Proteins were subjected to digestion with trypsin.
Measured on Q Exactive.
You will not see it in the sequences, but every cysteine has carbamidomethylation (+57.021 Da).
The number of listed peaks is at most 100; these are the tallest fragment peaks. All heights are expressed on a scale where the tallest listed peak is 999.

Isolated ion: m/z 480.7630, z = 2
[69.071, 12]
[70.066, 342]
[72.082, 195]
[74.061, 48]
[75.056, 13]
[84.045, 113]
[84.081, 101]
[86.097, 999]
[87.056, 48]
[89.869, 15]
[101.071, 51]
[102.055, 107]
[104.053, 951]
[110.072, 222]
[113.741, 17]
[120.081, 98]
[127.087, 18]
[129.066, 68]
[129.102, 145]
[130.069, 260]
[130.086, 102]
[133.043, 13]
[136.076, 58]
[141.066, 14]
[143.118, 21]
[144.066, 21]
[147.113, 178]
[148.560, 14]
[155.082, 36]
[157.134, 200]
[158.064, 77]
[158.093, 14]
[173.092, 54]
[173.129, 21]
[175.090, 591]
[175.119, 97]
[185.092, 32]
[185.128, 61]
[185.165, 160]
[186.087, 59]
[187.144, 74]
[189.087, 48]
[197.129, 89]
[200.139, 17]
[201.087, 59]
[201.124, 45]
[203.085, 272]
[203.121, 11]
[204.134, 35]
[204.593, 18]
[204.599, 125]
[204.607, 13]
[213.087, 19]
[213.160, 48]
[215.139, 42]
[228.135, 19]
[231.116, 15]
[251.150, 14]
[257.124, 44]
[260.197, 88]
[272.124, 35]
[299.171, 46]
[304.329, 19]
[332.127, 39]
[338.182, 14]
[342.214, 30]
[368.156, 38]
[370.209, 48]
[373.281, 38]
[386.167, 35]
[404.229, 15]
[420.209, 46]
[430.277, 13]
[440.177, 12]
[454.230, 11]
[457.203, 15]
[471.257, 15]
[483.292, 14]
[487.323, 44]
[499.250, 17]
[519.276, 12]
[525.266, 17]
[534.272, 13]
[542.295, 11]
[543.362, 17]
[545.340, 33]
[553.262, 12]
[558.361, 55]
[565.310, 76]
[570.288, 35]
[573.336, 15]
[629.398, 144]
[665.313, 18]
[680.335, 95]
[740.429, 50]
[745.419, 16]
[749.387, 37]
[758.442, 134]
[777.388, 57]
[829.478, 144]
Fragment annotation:
m/z 84.045: E-H2O immonium
m/z 84.081: K-NH3 immonium
m/z 86.097: L/I immonium
m/z 87.056: N immonium
m/z 102.055: E immonium
m/z 104.053: M immonium
m/z 129.102: y1-H2O
m/z 130.086: y1-NH3
m/z 147.113: y1
m/z 158.093: int AN-CO
m/z 173.092: int AE-CO
m/z 175.090: a2
m/z 186.087: int AN
m/z 200.139: int NI-CO
m/z 201.087: int AE
m/z 203.085: b2
m/z 228.135: int NI
m/z 257.124: int AAN
m/z 260.197: y2
m/z 272.124: int AEA
m/z 299.171: int ANI
m/z 332.127: b3
m/z 370.209: int AANI
m/z 373.281: y3
m/z 386.167: int EAAN
m/z 487.323: y4
m/z 558.361: y5
m/z 629.398: y6
m/z 740.429: y7-H2O
m/z 758.442: y7
m/z 829.478: y8
Call: MAEAANILK
Reliability: high
PTMs: none
Theoretical neutral mass: 959.5110 Da
Mass error: +0.5 ppm
Backbone bonds with an ion: 8 of 8
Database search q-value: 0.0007
Observed mass: 959.511 Da
Order not shown by the fragments: none